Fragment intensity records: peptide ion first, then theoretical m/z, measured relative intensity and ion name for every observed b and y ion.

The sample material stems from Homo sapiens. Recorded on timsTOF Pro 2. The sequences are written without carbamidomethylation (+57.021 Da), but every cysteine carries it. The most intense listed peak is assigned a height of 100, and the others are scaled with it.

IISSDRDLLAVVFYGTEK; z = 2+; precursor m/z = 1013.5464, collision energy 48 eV
mz=434.225 | ab=36 | assignment=y4;
mz=516.266 | ab=38 | assignment=b5;
mz=597.288 | ab=14 | assignment=y5;
mz=672.367 | ab=52 | assignment=b6;
mz=744.356 | ab=42 | assignment=y6;
mz=787.394 | ab=7 | assignment=b7;
mz=900.479 | ab=61 | assignment=b8;
mz=942.493 | ab=34 | assignment=y8;
mz=1013.530 | ab=100 | assignment=y9;
mz=1013.563 | ab=36 | assignment=b9;
mz=1084.600 | ab=18 | assignment=b10;
mz=1183.668 | ab=32 | assignment=b11;
mz=1282.737 | ab=36 | assignment=b12;
mz=1592.868 | ab=34 | assignment=b14

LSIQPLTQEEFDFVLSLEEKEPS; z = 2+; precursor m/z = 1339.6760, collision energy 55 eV
mz=442.266 | ab=51 | assignment=b4;
mz=589.283 | ab=97 | assignment=y5;
mz=652.403 | ab=100 | assignment=b6;
mz=718.325 | ab=28 | assignment=y6;
mz=753.451 | ab=16 | assignment=b7;
mz=881.509 | ab=46 | assignment=b8;
mz=918.441 | ab=78 | assignment=y8;
mz=1031.526 | ab=29 | assignment=y9;
mz=1130.594 | ab=46 | assignment=y10

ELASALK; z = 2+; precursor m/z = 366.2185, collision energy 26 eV
mz=243.134 | ab=20 | assignment=b2;
mz=260.197 | ab=13 | assignment=y2;
mz=331.234 | ab=9 | assignment=y3;
mz=401.203 | ab=14 | assignment=b4;
mz=418.266 | ab=30 | assignment=y4;
mz=489.303 | ab=100 | assignment=y5;
mz=602.387 | ab=15 | assignment=y6

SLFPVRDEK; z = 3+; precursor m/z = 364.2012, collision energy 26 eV
mz=348.192 | ab=92 | assignment=b3;
mz=372.206 | ab=24 | assignment=y6++;
mz=408.224 | ab=100 | assignment=b7++;
mz=445.740 | ab=81 | assignment=y7++;
mz=547.283 | ab=81 | assignment=y4;
mz=646.352 | ab=24 | assignment=y5;
mz=743.405 | ab=76 | assignment=y6

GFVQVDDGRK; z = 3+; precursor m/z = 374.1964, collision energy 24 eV
mz=360.235 | ab=100 | assignment=y3;
mz=409.212 | ab=66 | assignment=y7++;
mz=458.746 | ab=75 | assignment=y8++;
mz=475.262 | ab=51 | assignment=y4;
mz=590.289 | ab=90 | assignment=y5;
mz=646.320 | ab=56 | assignment=b6;
mz=689.358 | ab=70 | assignment=y6;
mz=817.416 | ab=70 | assignment=y7

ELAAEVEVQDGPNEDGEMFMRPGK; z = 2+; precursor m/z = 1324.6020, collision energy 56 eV
mz=314.171 | ab=99 | assignment=b3;
mz=457.288 | ab=83 | assignment=y4;
mz=514.251 | ab=60 | assignment=b5;
mz=588.329 | ab=100 | assignment=y5;
mz=613.319 | ab=50 | assignment=b6;
mz=742.362 | ab=9 | assignment=b7;
mz=841.430 | ab=61 | assignment=b8;
mz=866.438 | ab=60 | assignment=y7;
mz=969.489 | ab=97 | assignment=b9;
mz=1052.502 | ab=62 | assignment=y9;
mz=1084.516 | ab=38 | assignment=b10;
mz=1167.529 | ab=9 | assignment=y10;
mz=1507.667 | ab=9 | assignment=y13

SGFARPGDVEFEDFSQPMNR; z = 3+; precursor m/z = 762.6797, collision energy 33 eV
mz=259.131 | ab=31 | assignment=y4++;
mz=292.129 | ab=23 | assignment=b3;
mz=323.160 | ab=31 | assignment=y5++;
mz=420.202 | ab=24 | assignment=y3;
mz=440.211 | ab=22 | assignment=y7++;
mz=444.222 | ab=33 | assignment=b9++;
mz=508.743 | ab=37 | assignment=b10++;
mz=517.255 | ab=100 | assignment=y4;
mz=519.267 | ab=16 | assignment=b5;
mz=562.245 | ab=31 | assignment=y9++;
mz=582.278 | ab=29 | assignment=b11++;
mz=635.780 | ab=11 | assignment=y10++;
mz=645.314 | ab=26 | assignment=y5;
mz=646.799 | ab=27 | assignment=b12++;
mz=704.312 | ab=21 | assignment=b13++;
mz=732.346 | ab=39 | assignment=y6;
mz=777.847 | ab=26 | assignment=b14++;
mz=788.369 | ab=12 | assignment=b8;
mz=821.363 | ab=18 | assignment=b15++;
mz=879.414 | ab=16 | assignment=y7;
mz=885.392 | ab=25 | assignment=b16++;
mz=887.437 | ab=18 | assignment=b9;
mz=933.918 | ab=32 | assignment=b17++;
mz=994.441 | ab=30 | assignment=y8;
mz=997.955 | ab=25 | assignment=y17++;
mz=1016.480 | ab=28 | assignment=b10;
mz=1123.484 | ab=6 | assignment=y9;
mz=1163.548 | ab=12 | assignment=b11;
mz=1270.552 | ab=19 | assignment=y10;
mz=1292.591 | ab=22 | assignment=b12;
mz=1407.618 | ab=7 | assignment=b13

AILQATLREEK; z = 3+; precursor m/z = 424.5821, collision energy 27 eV
mz=203.103 | ab=76 | assignment=y3++;
mz=276.155 | ab=55 | assignment=y2;
mz=423.738 | ab=83 | assignment=y7++;
mz=487.767 | ab=95 | assignment=y8++;
mz=544.309 | ab=100 | assignment=y9++;
mz=561.299 | ab=36 | assignment=y4;
mz=674.383 | ab=61 | assignment=y5;
mz=775.431 | ab=68 | assignment=y6;
mz=846.468 | ab=84 | assignment=y7;
mz=974.527 | ab=16 | assignment=y8;
mz=1087.611 | ab=24 | assignment=y9

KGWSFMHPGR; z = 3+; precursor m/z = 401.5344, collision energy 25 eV
mz=329.193 | ab=100 | assignment=y3;
mz=372.203 | ab=41 | assignment=b3;
mz=416.200 | ab=73 | assignment=y7++;
mz=466.252 | ab=51 | assignment=y4;
mz=537.751 | ab=77 | assignment=y9++;
mz=597.293 | ab=61 | assignment=y5;
mz=606.303 | ab=34 | assignment=b5;
mz=737.344 | ab=71 | assignment=b6;
mz=744.361 | ab=25 | assignment=y6;
mz=831.393 | ab=36 | assignment=y7

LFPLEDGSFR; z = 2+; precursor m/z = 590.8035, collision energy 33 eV
mz=261.160 | ab=58 | assignment=b2;
mz=409.219 | ab=41 | assignment=y3;
mz=466.241 | ab=44 | assignment=y4;
mz=581.268 | ab=70 | assignment=y5;
mz=710.310 | ab=100 | assignment=y6;
mz=823.394 | ab=65 | assignment=y7;
mz=920.447 | ab=83 | assignment=y8;
mz=1067.516 | ab=11 | assignment=y9

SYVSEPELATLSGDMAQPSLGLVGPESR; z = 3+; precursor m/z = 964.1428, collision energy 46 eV
mz=350.171 | ab=59 | assignment=b3;
mz=437.203 | ab=33 | assignment=b4;
mz=464.267 | ab=100 | assignment=y9++;
mz=488.246 | ab=87 | assignment=y4;
mz=545.268 | ab=74 | assignment=y5;
mz=556.309 | ab=74 | assignment=y11++;
mz=566.246 | ab=64 | assignment=b5;
mz=644.336 | ab=62 | assignment=y6;
mz=721.377 | ab=36 | assignment=y14++;
mz=757.420 | ab=60 | assignment=y7;
mz=792.341 | ab=38 | assignment=b7;
mz=807.401 | ab=64 | assignment=y16++;
mz=814.442 | ab=52 | assignment=y8;
mz=905.425 | ab=36 | assignment=b8;
mz=907.459 | ab=87 | assignment=y18++;
mz=976.462 | ab=63 | assignment=b9;
mz=1014.558 | ab=30 | assignment=y10;
mz=1077.510 | ab=35 | assignment=b10;
mz=1111.611 | ab=42 | assignment=y11;
mz=1163.091 | ab=60 | assignment=y23++;
mz=1271.129 | ab=48 | assignment=y25++;
mz=1277.626 | ab=48 | assignment=b12;
mz=1556.774 | ab=7 | assignment=y15;
mz=1580.715 | ab=43 | assignment=b15

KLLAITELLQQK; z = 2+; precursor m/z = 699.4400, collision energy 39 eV
mz=275.171 | ab=37 | assignment=y2;
mz=355.270 | ab=27 | assignment=b3;
mz=403.230 | ab=42 | assignment=y3;
mz=426.307 | ab=34 | assignment=b4;
mz=516.314 | ab=37 | assignment=y4;
mz=539.392 | ab=29 | assignment=b5;
mz=629.398 | ab=40 | assignment=y5;
mz=758.441 | ab=44 | assignment=y6;
mz=769.482 | ab=55 | assignment=b7;
mz=859.488 | ab=17 | assignment=y7;
mz=882.566 | ab=28 | assignment=b8;
mz=972.572 | ab=100 | assignment=y8;
mz=995.650 | ab=29 | assignment=b9;
mz=1043.609 | ab=60 | assignment=y9;
mz=1123.708 | ab=41 | assignment=b10;
mz=1156.694 | ab=43 | assignment=y10;
mz=1269.778 | ab=18 | assignment=y11

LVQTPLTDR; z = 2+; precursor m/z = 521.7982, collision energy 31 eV
mz=290.146 | ab=48 | assignment=y2;
mz=341.218 | ab=56 | assignment=b3;
mz=391.194 | ab=77 | assignment=y3;
mz=442.266 | ab=20 | assignment=b4;
mz=504.278 | ab=63 | assignment=y4;
mz=601.330 | ab=100 | assignment=y5;
mz=702.378 | ab=55 | assignment=y6;
mz=830.437 | ab=93 | assignment=y7;
mz=929.505 | ab=13 | assignment=y8

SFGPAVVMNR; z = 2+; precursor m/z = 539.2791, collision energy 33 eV
mz=420.202 | ab=41 | assignment=y3;
mz=460.219 | ab=20 | assignment=b5;
mz=519.271 | ab=84 | assignment=y4;
mz=618.339 | ab=33 | assignment=y5;
mz=689.376 | ab=55 | assignment=y6;
mz=786.429 | ab=40 | assignment=y7;
mz=843.451 | ab=100 | assignment=y8;
mz=990.519 | ab=14 | assignment=y9